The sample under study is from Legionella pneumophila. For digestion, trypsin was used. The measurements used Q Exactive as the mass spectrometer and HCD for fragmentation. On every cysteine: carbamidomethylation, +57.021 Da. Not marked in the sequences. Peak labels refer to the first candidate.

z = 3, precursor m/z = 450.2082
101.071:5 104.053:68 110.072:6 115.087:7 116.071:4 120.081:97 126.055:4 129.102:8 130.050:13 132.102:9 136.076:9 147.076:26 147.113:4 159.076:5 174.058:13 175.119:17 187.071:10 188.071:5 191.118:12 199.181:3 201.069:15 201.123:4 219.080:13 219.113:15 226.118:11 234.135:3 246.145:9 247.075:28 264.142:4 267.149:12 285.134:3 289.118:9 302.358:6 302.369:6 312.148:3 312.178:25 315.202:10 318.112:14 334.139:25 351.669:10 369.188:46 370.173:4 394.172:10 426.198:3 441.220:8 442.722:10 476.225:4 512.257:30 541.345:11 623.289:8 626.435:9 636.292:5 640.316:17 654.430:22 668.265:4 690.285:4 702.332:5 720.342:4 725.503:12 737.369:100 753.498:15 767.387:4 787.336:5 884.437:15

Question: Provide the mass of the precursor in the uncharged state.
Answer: 1347.603 Da = 3 × (m/z − 1.00728).

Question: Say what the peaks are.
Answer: 737.369 = y6; 120.081 = imm. F; 104.053 = imm. M; 369.188 = y6^2; 512.257 = y4; 247.075 = b2; 312.178 = y2; 334.139 = internal-DAF; 175.119 = y1; 640.316 = y5; 219.113 = internal-AF; 884.437 = y7; 318.112 = b3; 219.080 = a2; 191.118 = internal-AF-CO; 226.118 = internal-PQ; 442.722 = y7^2; 187.071 = internal-DA; 441.220 = y3; 623.289 = y5-NH3; 110.072 = imm. H; 159.076 = internal-DA-CO; 101.071 = imm. Q; 720.342 = y6-NH3; 312.148 = y5-NH3^2; 426.198 = internal-PQAE

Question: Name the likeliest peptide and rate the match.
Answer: MDAFFPQAEHR (confidence 0.99)

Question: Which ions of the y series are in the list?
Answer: y1, y2, y3, y4, y5, y6 and y7.

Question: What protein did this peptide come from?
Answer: AI-2E family transporter (JBJ86_09665, A0A2S8C9H3), residues 193 to 203; it is shared, with other genes numbering 2.

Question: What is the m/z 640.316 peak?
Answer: m/z 640.316 is labelled y5, which refers to the last 5 residues (QAEHR), charge 1+.